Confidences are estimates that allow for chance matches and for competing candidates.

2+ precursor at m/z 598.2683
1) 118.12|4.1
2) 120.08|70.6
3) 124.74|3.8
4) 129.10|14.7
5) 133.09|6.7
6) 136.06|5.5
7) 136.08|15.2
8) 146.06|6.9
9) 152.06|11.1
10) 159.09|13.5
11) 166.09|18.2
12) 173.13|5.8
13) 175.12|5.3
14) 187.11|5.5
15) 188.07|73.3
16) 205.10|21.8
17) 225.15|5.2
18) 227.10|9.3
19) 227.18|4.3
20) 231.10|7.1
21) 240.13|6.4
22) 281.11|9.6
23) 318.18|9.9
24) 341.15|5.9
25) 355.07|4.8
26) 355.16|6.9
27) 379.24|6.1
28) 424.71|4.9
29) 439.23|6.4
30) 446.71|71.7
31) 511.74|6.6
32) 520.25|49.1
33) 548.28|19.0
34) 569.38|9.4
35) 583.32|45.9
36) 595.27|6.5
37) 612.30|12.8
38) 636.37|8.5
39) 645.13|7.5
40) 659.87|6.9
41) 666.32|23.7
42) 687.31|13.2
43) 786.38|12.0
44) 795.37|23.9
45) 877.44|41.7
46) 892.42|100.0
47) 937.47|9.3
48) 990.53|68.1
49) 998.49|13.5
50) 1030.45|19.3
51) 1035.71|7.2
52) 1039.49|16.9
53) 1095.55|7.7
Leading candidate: KEWQDVEDF (confident)
Molecular formula: C54H74N12O19
Theoretical neutral mass: 1194.5193 Da
Precursor mass error: +2.3 ppm
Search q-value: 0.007
Measured neutral mass: 1194.522 Da
Stretches of unproven order: K1-D5
Peaks accounted for: Imm-F (120.08) | b8 (1030.45) | y1 (166.09) | Imm-W (159.09) | b5 (687.31) | b6 (786.38) | y2 (281.11) | b2-H2O (240.13)
Further peaks fit a co-eluting peptide: GVFPENFTER/2 at m/z 598.29, with y1 (175.12) | y5 (666.32) | y6 (795.37) | b8 (892.42) | y8 (1039.49)

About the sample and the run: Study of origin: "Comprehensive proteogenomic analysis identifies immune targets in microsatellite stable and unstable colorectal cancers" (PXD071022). Taxonomy: Homo sapiens. Conditions of this sample: material: primary tumor tissue (colon); clinical group: colorectal adenocarcinoma; extract: HLA class I peptides (W6/32 immunoprecipitation). Enzyme field: none; sample not digested. Source instrument: Orbitrap Ascend.